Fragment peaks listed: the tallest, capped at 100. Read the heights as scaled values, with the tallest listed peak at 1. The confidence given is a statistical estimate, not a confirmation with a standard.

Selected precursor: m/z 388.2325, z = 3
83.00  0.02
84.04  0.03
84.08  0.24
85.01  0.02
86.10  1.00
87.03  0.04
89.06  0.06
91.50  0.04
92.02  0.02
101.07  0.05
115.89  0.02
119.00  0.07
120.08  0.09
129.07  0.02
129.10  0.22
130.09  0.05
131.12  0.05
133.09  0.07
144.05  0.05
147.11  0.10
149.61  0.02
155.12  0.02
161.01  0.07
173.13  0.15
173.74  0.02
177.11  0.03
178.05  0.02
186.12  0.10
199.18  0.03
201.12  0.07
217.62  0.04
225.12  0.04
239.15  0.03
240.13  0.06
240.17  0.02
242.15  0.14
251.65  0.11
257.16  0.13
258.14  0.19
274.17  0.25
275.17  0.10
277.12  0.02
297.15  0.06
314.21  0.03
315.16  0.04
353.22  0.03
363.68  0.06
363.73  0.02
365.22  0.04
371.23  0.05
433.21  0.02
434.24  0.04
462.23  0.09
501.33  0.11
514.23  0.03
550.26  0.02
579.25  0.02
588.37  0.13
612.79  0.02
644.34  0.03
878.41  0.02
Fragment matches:
y1 +K 147.11
y2 +Q 275.17
y4 +II 501.33
y5 +S 588.37
b2 +GK 186.12
b3 +E 315.16
b4 +F 462.23
y1-H2O 129.10
y1-NH3 130.09
y2-H2O 257.16
y2-NH3 258.14
y3-NH3 371.23
b3-H2O 297.15
b6-H2O 644.34
a4 434.24
int(LS-CO) 173.13
int(LS) 201.12
int(IQ) 242.15
int(EF) 277.12
int(LSI) 314.21
imm. E-H2O 84.04
imm. K-NH3 84.08
imm. L/I 86.10
imm. Q 101.07
imm. F 120.08
Best hit: GKEFLSIIQK - 0.99
Modifications: none
Formula: C54H91N13O15
Matched intensity: 68%
Backbone bonds with an ion: 7 of 9
Precursor neutral mass: 1161.676 Da
Stretches of unproven order: G1-K2

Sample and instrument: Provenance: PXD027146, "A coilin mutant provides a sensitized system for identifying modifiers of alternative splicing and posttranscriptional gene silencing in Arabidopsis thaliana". Sample: Arabidopsis thaliana. Sample conditions: strain: Col-0; material: seedlings; time: 2 weeks old. Digestion was done with trypsin. Instrument: Q Exactive; fragmentation: HCD.